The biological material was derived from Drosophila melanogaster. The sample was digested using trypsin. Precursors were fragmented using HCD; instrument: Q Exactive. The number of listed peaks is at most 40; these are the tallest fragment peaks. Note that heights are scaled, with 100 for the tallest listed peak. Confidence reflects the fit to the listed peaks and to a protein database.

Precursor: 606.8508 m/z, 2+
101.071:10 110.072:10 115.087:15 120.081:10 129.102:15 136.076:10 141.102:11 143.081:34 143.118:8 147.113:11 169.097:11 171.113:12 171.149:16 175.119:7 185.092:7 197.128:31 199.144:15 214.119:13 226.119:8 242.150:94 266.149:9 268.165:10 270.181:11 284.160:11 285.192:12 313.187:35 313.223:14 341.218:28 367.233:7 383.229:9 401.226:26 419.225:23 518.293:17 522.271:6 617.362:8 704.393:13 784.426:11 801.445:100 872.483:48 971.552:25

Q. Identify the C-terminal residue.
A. Lysine, symbol K.

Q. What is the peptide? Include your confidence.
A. AAVVAPSVVNSAK 99%

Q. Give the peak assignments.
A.
a2	115.09
y1-H2O	129.10
int(AP-CO)	141.10
b2	143.08
int(AV-CO)	143.12
y1	147.11
int(AP)	169.10
int(AV)	171.11
int(VV-CO)	171.15
int(PS)	185.09
int(VV)	199.14
int(VN)	214.12
b3	242.15
int(PSV-H2O)	266.15
int(VAP)	268.17
int(AVV)	270.18
int(PSV)	284.16
int(VVN)	313.19
a4	313.22
b4	341.22
int(VVAP)	367.23
int(PSVV)	383.23
y8++	401.23
y4	419.23
y5	518.29
y6	617.36
y7	704.39
y8-NH3	784.43
y8	801.45
y9	872.48
y10	971.55

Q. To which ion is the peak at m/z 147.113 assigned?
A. The peak at m/z 147.113 belongs to y1, i.e. the last residue (K), charge 1+.

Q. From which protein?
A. Probable ATP-dependent RNA helicase DDX46 (CG6227, C5I7F1), residues 217 to 229.